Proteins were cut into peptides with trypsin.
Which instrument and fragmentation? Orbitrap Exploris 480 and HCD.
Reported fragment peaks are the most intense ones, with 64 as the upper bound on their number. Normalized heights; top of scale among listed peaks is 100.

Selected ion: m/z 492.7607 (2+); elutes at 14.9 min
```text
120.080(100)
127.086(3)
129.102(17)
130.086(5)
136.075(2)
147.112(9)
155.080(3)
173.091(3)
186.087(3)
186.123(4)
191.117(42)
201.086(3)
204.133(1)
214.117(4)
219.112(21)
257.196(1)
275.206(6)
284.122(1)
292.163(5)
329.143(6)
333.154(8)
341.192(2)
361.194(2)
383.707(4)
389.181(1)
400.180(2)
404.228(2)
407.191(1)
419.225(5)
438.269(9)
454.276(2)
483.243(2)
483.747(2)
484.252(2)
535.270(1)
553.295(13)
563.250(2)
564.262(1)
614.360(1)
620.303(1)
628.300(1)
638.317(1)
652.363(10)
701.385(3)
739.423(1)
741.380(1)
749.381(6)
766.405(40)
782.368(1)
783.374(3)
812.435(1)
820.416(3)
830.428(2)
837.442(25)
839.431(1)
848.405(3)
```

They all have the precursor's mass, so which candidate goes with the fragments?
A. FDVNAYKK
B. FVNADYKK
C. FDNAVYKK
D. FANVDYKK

Answer D: FANVDYKK. Matched b and y fragment ions: 5 for A, 7 for B, 5 for C and 11 for D.

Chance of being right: 99%
Identified fragments: 120.080 = imm F, 129.102 = y1-H2O, 130.086 = y1-NH3, 136.075 = imm Y, 147.112 = y1, 186.087 = internal-AN, 186.123 = internal-NV-CO, 191.117 = a2, 214.117 = internal-NV, 219.112 = b2, 257.196 = y2-H2O, 275.206 = y2, 292.163 = internal-YK, 329.143 = internal-NVD, 333.154 = b3, 383.707 = y6 2+, 400.180 = internal-ANVD, 407.191 = internal-DYK, 419.225 = y7 2+, 438.269 = y3, 553.295 = y4, 652.363 = y5, 749.381 = y6-NH3, 766.405 = y6, 820.416 = y7-NH3, 837.442 = y7